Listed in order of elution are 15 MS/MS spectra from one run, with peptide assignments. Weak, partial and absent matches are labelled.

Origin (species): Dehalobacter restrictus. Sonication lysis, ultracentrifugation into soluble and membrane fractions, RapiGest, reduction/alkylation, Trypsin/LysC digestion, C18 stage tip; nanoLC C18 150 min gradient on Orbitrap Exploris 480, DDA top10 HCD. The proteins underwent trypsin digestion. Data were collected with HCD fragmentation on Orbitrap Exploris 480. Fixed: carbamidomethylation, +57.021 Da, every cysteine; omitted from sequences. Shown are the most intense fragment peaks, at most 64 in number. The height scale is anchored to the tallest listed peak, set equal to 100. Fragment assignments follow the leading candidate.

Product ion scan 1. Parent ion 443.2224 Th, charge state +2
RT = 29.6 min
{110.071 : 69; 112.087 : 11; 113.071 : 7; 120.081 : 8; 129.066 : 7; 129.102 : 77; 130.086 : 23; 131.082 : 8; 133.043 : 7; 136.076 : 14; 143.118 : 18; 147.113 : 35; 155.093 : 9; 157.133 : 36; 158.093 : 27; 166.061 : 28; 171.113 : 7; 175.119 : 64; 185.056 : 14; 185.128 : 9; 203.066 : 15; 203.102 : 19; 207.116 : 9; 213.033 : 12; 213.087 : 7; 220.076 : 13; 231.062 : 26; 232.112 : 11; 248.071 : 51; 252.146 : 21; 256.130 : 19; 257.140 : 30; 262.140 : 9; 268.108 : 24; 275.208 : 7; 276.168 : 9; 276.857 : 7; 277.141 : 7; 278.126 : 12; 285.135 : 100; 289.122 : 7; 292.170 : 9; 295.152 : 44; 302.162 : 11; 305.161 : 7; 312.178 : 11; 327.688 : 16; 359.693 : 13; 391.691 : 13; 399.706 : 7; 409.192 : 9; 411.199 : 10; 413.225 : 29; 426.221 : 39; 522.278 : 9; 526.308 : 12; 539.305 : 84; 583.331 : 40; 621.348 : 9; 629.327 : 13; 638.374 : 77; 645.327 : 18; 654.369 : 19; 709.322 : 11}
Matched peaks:
- 539.305: y4+
- 638.374: y5+
- 110.071: H immonium
- 175.119: y1+
- 248.071: b2+
- 295.152: y2-NH3+
- 426.221: y3+
- 158.093: y1-NH3+
- 220.076: a2+
- 112.087: R-NH3 immonium
- 312.178: y2+
- 621.348: y5-NH3+
- 409.192: y3-NH3+
- 522.278: y4-NH3+
- 399.706: y6++
- 133.043: C(cam) immonium
Proposed sequence: SCVINHR
Confidence: high, 99%
Explained intensity: 38%
Source protein: RNase adapter RapZ (rapZ, A0A857DLK7)

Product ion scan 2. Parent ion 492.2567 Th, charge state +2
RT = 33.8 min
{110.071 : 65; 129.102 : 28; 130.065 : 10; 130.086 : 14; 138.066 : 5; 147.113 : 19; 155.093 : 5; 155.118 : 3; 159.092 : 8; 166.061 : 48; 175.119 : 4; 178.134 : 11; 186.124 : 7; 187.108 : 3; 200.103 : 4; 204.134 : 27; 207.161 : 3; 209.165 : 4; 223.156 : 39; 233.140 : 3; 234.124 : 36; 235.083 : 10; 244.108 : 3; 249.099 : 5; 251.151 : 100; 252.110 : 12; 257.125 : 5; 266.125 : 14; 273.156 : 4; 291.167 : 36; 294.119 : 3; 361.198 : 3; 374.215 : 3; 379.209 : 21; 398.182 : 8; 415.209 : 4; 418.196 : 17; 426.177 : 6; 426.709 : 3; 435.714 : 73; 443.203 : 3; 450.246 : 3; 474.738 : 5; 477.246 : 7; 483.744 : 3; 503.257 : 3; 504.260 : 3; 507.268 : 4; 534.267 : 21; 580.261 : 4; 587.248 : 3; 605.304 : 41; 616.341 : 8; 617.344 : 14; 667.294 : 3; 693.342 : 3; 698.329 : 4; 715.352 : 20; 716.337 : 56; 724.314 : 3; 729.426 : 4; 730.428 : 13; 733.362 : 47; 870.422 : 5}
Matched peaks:
- 251.151: b2+
- 435.714: y8++
- 110.071: H immonium
- 716.337: y7-NH3+
- 733.362: y7+
- 605.304: y6+
- 223.156: a2+
- 291.167: y3+
- 129.102: y1-H2O+
- 204.134: y2+
- 379.209: b3+
- 534.267: y5+
- 715.352: y7-H2O+
- 147.113: y1+
- 266.125: int HQ
- 130.086: y1-NH3+
- 159.092: W immonium
- 186.124: y2-H2O+
- 477.246: y4+
- 870.422: y8+
- 257.125: int QAG
- 200.103: int QA
- 273.156: y3-H2O+
- 507.268: b5+
- 483.744: parent-NH3++
- 244.108: int GW
- 361.198: b3-H2O+
- 450.246: b4+
- 187.108: y2-NH3+
- 693.342: b6+
- 443.203: int QAGW
- 426.709: y8-H2O++
- 233.140: b2-H2O+
Proposed sequence: LHQAGWSGK
Confidence: high, 99%
Explained intensity: 73%

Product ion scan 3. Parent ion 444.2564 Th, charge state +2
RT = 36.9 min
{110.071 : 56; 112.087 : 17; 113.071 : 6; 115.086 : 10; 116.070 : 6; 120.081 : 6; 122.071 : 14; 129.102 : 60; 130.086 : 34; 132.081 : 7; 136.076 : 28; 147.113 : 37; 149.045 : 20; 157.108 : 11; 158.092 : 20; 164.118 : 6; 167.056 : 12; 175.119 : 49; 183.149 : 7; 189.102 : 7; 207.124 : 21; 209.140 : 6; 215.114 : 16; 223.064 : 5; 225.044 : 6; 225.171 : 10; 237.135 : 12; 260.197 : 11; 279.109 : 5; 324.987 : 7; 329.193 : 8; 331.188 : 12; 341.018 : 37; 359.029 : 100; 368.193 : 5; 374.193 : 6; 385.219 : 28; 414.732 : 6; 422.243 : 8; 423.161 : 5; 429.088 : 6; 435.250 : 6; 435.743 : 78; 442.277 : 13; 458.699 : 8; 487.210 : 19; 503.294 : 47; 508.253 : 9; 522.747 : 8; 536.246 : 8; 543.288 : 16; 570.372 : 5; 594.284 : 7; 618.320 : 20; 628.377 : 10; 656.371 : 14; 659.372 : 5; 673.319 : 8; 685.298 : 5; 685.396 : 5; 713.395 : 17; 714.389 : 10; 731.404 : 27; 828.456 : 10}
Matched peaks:
- 435.743: parent-NH3++
- 175.119: y1+
- 503.294: y5+
- 385.219: b3+
- 731.404: y7+
- 618.320: y6+
- 158.092: y1-NH3+
- 713.395: b7+
- 112.087: R-NH3 immonium
- 215.114: y2-NH3+
- 543.288: b5+
- 656.371: b6+
- 157.108: y1-H2O+
- 628.377: a6+
- 435.250: parent-H2O++
- 368.193: b3-NH3+
- 685.396: a7+
Proposed sequence: RLDGTLGR
Confidence: high, 99%
Explained intensity: 36%
Source protein: 4-amino-4-deoxychorismate lyase (GQ588_04875, A0A857DHB6)

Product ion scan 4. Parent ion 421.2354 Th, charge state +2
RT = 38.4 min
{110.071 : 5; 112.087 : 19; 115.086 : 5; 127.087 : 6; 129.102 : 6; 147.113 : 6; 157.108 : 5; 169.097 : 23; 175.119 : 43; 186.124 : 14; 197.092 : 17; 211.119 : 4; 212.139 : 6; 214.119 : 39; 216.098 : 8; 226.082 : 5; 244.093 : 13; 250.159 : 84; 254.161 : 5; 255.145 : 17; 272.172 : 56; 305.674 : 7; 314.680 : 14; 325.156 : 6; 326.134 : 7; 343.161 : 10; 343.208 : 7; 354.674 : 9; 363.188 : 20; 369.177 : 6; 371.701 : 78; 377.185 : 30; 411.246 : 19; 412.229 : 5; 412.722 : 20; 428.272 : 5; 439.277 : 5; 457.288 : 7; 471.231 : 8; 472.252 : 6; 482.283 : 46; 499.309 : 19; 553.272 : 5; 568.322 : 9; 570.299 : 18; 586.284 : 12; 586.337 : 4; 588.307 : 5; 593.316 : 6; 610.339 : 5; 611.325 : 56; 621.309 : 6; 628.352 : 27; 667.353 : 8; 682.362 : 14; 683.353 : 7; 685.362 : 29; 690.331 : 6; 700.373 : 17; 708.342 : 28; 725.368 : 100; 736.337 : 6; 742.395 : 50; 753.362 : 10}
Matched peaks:
- 725.368: y6-NH3+
- 250.159: y4++
- 371.701: y6++
- 272.172: y2+
- 611.325: y5-NH3+
- 742.395: y6+
- 482.283: y4-NH3+
- 175.119: y1+
- 214.119: b2+
- 628.352: y5+
- 363.188: y6-NH3++
- 412.722: parent-NH3++
- 411.246: y3-NH3+
- 112.087: R-NH3 immonium
- 499.309: y4+
- 570.299: b5+
- 255.145: y2-NH3+
- 197.092: b2-NH3+
- 314.680: y5++
- 186.124: a2+
- 244.093: int NE
- 343.161: b3+
- 667.353: b6+
- 216.098: int NE-CO
- 471.231: int NEAR
- 326.134: b3-NH3+
- 305.674: y5-H2O++
- 610.339: y5-H2O+
- 254.161: y2-H2O+
- 428.272: y3+
- 553.272: b5-NH3+
- 412.229: parent-H2O++
- 226.082: int NE-H2O
- 157.108: y1-H2O+
Proposed sequence: VNEARPR
Confidence: high, 99%
Explained intensity: 74%
Source protein: RNA-binding protein (GQ588_03120, A0A857DFX5)

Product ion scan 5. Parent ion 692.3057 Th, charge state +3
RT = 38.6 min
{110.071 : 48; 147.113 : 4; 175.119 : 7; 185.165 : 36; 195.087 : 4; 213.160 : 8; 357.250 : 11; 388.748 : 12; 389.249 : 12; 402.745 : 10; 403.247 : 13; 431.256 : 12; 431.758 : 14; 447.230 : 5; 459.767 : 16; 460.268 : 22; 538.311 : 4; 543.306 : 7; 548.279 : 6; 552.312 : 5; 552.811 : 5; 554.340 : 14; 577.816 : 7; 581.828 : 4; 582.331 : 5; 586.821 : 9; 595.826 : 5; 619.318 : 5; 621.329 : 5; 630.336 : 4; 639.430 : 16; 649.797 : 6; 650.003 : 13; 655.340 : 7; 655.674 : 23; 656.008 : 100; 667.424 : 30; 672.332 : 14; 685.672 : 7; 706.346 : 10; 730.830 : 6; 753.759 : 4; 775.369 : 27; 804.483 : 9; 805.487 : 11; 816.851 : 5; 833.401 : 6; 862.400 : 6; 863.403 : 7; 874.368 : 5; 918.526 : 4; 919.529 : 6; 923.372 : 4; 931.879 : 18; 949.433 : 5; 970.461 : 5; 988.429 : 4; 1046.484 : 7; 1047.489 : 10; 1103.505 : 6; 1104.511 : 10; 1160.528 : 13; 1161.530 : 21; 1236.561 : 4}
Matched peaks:
- 110.071: H immonium
- 185.165: a2+
- 931.879: y16++
- 357.250: y3+
- 213.160: b2+
- 833.401: y7+
- 730.830: y12++
- 816.851: y14++
- 874.368: y15++
- 970.461: y8+
- 988.429: y17++
- 923.372: y16-NH3++
- 1236.561: y10+
- 147.113: y1+
Proposed sequence: VIDN[Deamidated]GDSHHEHGMCQPLK
Confidence: fairly high, 95%
Explained intensity: 22%
Source protein: Diguanylate cyclase (GQ588_12120, A0A857DJ63)

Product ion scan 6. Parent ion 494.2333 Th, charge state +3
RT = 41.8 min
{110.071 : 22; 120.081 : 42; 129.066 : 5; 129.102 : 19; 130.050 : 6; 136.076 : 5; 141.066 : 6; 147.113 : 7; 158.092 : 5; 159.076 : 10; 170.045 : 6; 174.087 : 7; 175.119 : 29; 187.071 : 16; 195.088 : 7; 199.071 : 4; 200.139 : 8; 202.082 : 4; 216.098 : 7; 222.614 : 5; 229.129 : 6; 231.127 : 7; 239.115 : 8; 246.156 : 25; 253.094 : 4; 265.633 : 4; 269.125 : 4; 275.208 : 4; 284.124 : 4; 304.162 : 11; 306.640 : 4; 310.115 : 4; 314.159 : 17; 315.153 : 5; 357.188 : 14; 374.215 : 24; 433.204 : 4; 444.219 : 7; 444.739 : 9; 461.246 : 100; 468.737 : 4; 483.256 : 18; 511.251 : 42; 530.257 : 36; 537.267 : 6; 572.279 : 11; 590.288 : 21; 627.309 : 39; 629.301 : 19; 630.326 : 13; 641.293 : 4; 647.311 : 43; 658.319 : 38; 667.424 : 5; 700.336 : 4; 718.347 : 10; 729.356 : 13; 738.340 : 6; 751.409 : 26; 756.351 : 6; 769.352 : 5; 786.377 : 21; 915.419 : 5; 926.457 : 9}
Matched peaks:
- 627.309: y5+
- 530.257: y4+
- 175.119: y1+
- 110.071: H immonium
- 314.159: y5++
- 304.162: y2+
- 926.457: y8+
- 174.087: a2+
- 756.351: y6+
- 738.340: y6-H2O+
- 158.092: y1-NH3+
- 310.115: int DHG
- 265.633: y4++
- 433.204: y3+
- 284.124: b3-NH3+
- 202.082: b2+
Proposed sequence: NSVDHGIEPPEER selected as M+2
Confidence: medium, 80%
Also possible: N[Deamidated]SVDHGIEPPEER selected as M+1, very low, 10%
Source protein: Chemotaxis protein CheA (GQ588_11660, A0A857DPU8)

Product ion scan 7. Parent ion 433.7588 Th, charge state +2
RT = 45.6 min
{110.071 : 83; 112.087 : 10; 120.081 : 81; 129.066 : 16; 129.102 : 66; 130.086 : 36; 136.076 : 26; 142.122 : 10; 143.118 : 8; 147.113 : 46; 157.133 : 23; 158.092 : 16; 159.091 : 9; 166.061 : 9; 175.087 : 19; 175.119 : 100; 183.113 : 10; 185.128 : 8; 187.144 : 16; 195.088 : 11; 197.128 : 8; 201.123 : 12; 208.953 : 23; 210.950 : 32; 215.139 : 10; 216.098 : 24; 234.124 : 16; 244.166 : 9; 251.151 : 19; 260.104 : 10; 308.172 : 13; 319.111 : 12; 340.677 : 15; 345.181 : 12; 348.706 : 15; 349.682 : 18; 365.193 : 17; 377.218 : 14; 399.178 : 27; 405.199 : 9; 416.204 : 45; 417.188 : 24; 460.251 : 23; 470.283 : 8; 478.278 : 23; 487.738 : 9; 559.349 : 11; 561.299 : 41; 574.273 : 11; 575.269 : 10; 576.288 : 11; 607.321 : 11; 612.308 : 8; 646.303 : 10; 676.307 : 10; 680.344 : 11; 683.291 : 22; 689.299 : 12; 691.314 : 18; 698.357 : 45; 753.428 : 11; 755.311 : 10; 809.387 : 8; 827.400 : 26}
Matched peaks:
- 110.071: H immonium
- 129.102: y1-H2O+
- 147.113: y1+
- 130.086: y1-NH3+
- 478.278: b4+
- 251.151: b2+
- 365.193: b3+
- 377.218: y6++
- 753.428: y6+
- 607.321: b5+
Proposed sequence: LHNLELK
Confidence: medium, 75%

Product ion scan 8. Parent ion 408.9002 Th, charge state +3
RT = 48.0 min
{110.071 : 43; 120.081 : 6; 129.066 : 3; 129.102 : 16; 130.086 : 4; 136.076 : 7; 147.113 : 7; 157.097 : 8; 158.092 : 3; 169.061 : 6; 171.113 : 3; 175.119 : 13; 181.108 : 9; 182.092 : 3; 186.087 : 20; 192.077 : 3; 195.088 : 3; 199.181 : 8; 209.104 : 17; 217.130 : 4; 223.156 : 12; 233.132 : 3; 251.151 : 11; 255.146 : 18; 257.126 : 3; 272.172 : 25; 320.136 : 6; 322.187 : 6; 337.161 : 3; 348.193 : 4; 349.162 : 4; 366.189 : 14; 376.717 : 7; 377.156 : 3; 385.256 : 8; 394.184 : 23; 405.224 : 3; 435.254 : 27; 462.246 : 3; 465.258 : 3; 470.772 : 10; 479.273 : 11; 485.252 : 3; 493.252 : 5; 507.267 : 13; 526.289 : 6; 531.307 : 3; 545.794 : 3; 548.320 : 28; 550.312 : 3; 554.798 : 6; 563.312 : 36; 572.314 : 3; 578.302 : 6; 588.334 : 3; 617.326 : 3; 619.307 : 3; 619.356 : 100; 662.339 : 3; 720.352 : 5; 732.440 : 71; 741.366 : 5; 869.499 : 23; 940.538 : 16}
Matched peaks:
- 619.356: y5+
- 732.440: y6+
- 110.071: H immonium
- 563.312: y10++
- 548.320: y4+
- 435.254: y7++
- 272.172: y2+
- 394.184: int GQAH
- 869.499: y7+
- 186.087: int GQ
- 255.146: y2-NH3+
- 209.104: int AH
- 940.538: y8+
- 129.102: a2+
- 175.119: y1+
- 223.156: int HI-CO
- 251.151: int HI
- 470.772: y8++
- 181.108: int AH-CO
- 385.256: y3+
- 157.097: b2+
- 136.076: Y immonium
- 322.187: int AHI
- 526.289: y9-NH3++
- 554.798: y10-NH3++
- 493.252: b5+
- 348.193: int IAY
- 257.126: int GQA
- 337.161: int QAH
- 158.092: y1-NH3+
- 485.252: int HIAY
- 465.258: a5+
Proposed sequence: VGQAHIAYIPR
Confidence: high, 99%
Explained intensity: 79%
Source protein: GTP cyclohydrolase 1 (folE, A0A857DJC2)

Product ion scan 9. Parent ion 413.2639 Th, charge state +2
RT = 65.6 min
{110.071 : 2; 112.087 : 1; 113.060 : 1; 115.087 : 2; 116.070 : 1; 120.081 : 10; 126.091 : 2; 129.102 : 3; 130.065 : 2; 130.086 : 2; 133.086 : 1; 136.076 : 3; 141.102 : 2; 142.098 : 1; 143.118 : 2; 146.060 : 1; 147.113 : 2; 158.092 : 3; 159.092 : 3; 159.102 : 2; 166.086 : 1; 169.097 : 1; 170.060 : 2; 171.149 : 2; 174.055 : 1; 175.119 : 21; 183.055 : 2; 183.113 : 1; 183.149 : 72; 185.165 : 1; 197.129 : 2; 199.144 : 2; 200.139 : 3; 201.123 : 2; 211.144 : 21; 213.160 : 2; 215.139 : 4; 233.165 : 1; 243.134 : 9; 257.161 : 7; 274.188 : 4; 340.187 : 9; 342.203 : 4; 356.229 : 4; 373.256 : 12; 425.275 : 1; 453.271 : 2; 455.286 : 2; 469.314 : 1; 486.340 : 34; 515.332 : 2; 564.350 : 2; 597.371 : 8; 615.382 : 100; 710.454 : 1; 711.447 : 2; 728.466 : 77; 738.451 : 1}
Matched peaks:
- 615.382: y5+
- 728.466: y6+
- 183.149: a2+
- 486.340: y4+
- 211.144: b2+
- 175.119: y1+
- 373.256: y3+
- 340.187: b3+
- 243.134: int LE
- 597.371: y5-H2O+
- 257.161: y2-NH3+
- 215.139: int LE-CO
- 356.229: y3-NH3+
- 274.188: y2+
- 342.203: int EIV
- 158.092: y1-NH3+
- 455.286: int LEIV
- 171.149: int VV-CO
- 453.271: b4+
- 199.144: int VV
- 213.160: int IV
- 711.447: y6-NH3+
- 185.165: int IV-CO
- 112.087: R-NH3 immonium
- 425.275: a4+
- 710.454: y6-H2O+
- 469.314: y4-NH3+
Proposed sequence: PLEIVVR
Confidence: high, 99%
Explained intensity: 87%
Source protein: Phosphoribosylaminoimidazole-succinocarboxamide synthase (purC, A0A857DIU4)

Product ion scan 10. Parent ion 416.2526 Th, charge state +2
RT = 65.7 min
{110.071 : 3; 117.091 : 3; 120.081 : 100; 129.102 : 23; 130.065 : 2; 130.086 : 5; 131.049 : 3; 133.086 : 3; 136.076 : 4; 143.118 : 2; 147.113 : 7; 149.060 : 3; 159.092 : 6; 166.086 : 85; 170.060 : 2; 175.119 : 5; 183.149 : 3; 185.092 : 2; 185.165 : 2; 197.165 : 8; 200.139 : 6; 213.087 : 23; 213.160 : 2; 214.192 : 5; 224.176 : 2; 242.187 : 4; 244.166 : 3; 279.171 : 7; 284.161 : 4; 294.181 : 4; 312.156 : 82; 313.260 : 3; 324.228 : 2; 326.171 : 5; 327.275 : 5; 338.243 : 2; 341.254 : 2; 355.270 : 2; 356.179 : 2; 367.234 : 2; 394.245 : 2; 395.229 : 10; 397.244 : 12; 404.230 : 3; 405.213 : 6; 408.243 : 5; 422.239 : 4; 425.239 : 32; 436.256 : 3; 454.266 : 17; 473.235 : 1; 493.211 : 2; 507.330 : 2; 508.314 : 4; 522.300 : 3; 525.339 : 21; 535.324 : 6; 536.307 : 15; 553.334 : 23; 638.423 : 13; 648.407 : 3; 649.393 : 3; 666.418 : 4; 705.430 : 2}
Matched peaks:
- 120.081: F immonium
- 166.086: y1+
- 312.156: int PDV
- 425.239: int LPDV
- 553.334: b5+
- 213.087: int PD
- 525.339: a5+
- 454.266: b4+
- 536.307: b5-NH3+
- 638.423: a6+
- 279.171: y2+
- 535.324: b5-H2O+
- 214.192: a2+
- 326.171: int LPD
- 666.418: b6+
- 242.187: b2+
- 649.393: b6-NH3+
- 648.407: b6-H2O+
- 436.256: b4-H2O+
- 185.165: int VL-CO
- 224.176: b2-H2O+
- 213.160: int VL
- 185.092: int PD-CO
Proposed sequence: KLPDVLF
Confidence: fairly high, 90%
Explained intensity: 73%
Source protein: Small ribosomal subunit protein uS2 (rpsB, A0A857DI87)

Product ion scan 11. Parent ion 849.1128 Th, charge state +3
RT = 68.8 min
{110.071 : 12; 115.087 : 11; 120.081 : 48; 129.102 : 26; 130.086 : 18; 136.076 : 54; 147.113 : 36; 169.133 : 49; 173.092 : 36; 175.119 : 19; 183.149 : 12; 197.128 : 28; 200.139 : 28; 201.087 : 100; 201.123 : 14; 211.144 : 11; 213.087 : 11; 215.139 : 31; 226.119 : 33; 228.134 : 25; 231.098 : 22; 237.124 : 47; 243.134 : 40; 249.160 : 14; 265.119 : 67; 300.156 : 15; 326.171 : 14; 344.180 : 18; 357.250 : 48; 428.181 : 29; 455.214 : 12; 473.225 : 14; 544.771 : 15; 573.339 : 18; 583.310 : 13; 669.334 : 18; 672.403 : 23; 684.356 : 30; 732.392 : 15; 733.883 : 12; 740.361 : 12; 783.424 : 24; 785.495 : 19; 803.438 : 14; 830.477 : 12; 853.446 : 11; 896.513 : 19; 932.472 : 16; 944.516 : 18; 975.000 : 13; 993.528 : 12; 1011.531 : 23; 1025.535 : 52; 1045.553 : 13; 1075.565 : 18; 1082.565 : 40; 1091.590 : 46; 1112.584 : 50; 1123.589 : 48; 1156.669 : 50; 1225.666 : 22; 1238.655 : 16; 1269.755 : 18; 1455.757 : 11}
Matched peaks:
- 201.087: b2+
- 136.076: Y immonium
- 1025.535: y17++
- 1123.589: y19++
- 357.250: y3+
- 1091.590: y19-CH4SO++
- 173.092: a2+
- 147.113: y1+
- 129.102: y1-H2O+
- 130.086: y1-NH3+
- 932.472: y8+
- 732.392: y6+
- 300.156: b3+
- 326.171: int EVP
- 803.438: y7+
- 975.000: y16++
- 1045.553: y9+
- 993.528: y17-CH4SO++
Proposed sequence: AEVPVTNIYRDEILEADM[Oxidation]LPIK
Confidence: fairly high, 90%
Explained intensity: 35%
Source protein: Serine--tRNA ligase (serS, A0A857DFW0)

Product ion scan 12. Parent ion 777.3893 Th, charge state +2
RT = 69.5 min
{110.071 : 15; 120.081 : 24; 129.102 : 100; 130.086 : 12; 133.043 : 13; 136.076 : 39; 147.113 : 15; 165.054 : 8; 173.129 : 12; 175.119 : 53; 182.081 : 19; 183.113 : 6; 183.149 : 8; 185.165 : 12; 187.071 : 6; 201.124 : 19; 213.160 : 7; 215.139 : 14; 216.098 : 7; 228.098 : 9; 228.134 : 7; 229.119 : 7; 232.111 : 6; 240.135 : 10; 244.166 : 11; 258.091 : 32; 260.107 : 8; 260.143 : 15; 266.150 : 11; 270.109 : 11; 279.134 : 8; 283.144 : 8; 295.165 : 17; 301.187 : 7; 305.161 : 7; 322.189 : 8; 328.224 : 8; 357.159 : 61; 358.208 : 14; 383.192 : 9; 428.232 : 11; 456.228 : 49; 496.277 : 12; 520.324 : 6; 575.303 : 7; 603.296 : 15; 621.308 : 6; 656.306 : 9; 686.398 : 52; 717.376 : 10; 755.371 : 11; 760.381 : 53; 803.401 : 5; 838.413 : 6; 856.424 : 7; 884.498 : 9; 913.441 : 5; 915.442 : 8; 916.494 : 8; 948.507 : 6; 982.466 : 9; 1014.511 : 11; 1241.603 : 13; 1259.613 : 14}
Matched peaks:
- 136.076: Y immonium
- 182.081: y1+
- 295.165: y2+
- 260.143: b2+
- 1259.613: b12+
- 1241.603: b12-H2O+
- 133.043: C(cam) immonium
- 1014.511: b9+
- 915.442: b8+
- 621.308: b12-H2O++
Proposed sequence: MKPGDLLCVTGSLY
Confidence: fairly high, 85%
Explained intensity: 15%
Source protein: Dihydrofolate synthase/folylpolyglutamate synthase (GQ588_12965, A0A857DN49)

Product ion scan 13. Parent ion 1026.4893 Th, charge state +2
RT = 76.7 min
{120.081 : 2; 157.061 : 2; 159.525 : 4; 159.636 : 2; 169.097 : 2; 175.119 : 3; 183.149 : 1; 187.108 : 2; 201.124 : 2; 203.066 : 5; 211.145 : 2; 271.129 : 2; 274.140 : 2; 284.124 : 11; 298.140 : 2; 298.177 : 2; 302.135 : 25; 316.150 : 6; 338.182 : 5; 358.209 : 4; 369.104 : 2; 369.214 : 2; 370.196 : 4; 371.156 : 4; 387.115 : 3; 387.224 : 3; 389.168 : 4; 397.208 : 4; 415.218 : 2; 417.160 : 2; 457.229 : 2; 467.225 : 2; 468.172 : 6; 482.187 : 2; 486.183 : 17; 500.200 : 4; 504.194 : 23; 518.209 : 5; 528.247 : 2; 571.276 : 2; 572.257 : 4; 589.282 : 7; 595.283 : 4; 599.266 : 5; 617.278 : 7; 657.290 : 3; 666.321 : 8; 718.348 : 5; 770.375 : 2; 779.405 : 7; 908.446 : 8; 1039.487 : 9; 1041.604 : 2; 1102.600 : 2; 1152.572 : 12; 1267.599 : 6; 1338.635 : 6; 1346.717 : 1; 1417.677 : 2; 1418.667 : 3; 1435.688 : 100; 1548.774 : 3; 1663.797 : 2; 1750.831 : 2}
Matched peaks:
- 1435.688: y12+
- 302.135: b3+
- 504.194: b5+
- 486.183: b5-H2O+
- 1152.572: y9+
- 284.124: b3-H2O+
- 1039.487: y8+
- 908.446: y7+
- 666.321: y5+
- 779.405: y6+
- 589.282: a6+
- 617.278: b6+
- 1267.599: y10+
- 316.150: int SDI
- 1338.635: y11+
- 338.182: y2+
- 203.066: b2+
- 718.348: y12++
- 599.266: b6-H2O+
- 595.283: y4+
- 397.208: int DIPA
- 371.156: b4-H2O+
- 389.168: b4+
- 175.119: y1+
- 1548.774: y13+
- 657.290: int PADLME
- 1418.667: y12-NH3+
- 467.225: y3+
- 187.108: int VS
- 415.218: int VSDI
- 274.140: a3+
- 1663.797: y14+
- 169.097: int PA
- 211.145: int IP
- 528.247: int PADLM
- 298.140: int SDI-H2O
- 1750.831: y15+
- 417.160: int DVSD
- 1417.677: y12-H2O+
- 183.149: int IP-CO
Proposed sequence: SDVSDIPADLMELAQEYR
Confidence: fairly high, 90%
Explained intensity: 83%
Source protein: Elongation factor G (fusA, A0A857DG05)

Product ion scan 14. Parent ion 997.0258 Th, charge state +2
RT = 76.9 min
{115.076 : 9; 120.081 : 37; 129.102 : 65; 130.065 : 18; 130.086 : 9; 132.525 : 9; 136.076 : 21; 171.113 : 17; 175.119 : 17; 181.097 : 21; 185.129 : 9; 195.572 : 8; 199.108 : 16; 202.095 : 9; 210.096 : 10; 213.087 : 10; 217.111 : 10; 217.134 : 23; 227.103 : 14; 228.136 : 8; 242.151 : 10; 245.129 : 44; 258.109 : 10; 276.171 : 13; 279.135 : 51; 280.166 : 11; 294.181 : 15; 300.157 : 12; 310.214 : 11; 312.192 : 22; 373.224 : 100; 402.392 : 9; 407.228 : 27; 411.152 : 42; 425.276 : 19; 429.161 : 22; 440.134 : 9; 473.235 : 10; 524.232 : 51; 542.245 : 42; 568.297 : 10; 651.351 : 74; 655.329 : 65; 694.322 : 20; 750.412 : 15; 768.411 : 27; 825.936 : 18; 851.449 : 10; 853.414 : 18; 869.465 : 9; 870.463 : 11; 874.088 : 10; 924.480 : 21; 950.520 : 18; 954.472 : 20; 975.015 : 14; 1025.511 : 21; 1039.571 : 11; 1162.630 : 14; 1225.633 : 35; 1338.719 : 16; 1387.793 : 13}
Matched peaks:
- 373.224: int PFK
- 651.351: y5+
- 655.329: b6+
- 524.232: b5-H2O+
- 279.135: y2+
- 245.129: int PF
- 542.245: b5+
- 411.152: b4-H2O+
- 120.081: F immonium
- 1225.633: y11+
- 768.411: b7+
- 407.228: y3+
- 217.134: int PF-CO
- 312.192: int PTL
- 429.161: b4+
- 1025.511: y9+
- 136.076: Y immonium
- 181.097: int PT-H2O
- 954.472: y8+
- 425.276: int PTLL
- 950.520: b9-H2O+
- 171.113: int VA
- 1338.719: y12+
- 199.108: int PT
- 750.412: y6+
- 294.181: int PTL-H2O
- 276.171: int FK
- 1387.793: y13-CH4SO+
- 1039.571: b10+
- 851.449: b8-H2O+
- 213.087: int DP
- 869.465: b8+
- 228.136: int VAG
Proposed sequence: DDPTLLLTVAGM[Oxidation]VPFKPY
Confidence: high, 99%
Explained intensity: 70%
Source protein: Alanine--tRNA ligase (alaS, A0A857DI90)

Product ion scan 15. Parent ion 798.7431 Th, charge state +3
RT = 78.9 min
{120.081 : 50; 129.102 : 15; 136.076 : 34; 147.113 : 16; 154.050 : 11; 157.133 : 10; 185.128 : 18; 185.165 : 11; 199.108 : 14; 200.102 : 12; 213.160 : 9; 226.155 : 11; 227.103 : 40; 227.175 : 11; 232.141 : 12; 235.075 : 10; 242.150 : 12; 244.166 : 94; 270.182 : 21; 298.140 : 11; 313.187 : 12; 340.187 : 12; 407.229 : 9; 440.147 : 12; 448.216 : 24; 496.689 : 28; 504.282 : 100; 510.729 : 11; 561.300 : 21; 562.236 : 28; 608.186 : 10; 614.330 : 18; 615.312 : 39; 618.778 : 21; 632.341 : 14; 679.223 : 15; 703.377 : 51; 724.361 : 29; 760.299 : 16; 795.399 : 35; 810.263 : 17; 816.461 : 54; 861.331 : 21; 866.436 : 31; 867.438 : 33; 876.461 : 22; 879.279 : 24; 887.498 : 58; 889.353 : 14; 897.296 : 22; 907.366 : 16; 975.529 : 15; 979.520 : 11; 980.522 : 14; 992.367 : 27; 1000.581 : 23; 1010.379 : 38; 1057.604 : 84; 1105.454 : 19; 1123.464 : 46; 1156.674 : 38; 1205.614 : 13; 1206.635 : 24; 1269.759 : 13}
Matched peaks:
- 504.282: y4+
- 244.166: y2+
- 1057.604: y10+
- 887.498: y8+
- 816.461: y7+
- 703.377: y6+
- 1123.464: b10+
- 615.312: y5-NH3+
- 1156.674: y11+
- 1010.379: b9+
- 136.076: Y immonium
- 992.367: b9-H2O+
- 879.279: b8-H2O+
- 1000.581: y9+
- 897.296: b8+
- 270.182: int IVG
- 1105.454: b10-H2O+
- 185.128: int LA
- 810.263: b7+
- 147.113: y1+
- 129.102: y1-H2O+
- 679.223: b6+
- 632.341: y5+
- 1269.759: y12+
- 242.150: int GLA
- 200.102: int AQ
- 313.187: int LAQ
- 226.155: y2-H2O+
- 185.165: int IV-CO
- 227.175: int LL
- 235.075: b2+
- 608.186: b5+
- 157.133: int LA-CO
- 407.229: y3+
- 213.160: int IV
Proposed sequence: SM[Oxidation]DEEAMSLLIVGLALAQPYPK selected as M+2
Confidence: high, 99%
Explained intensity: 62%
Source protein: Chromosome segregation protein ParM (GQ588_07230, A0A857DGK6)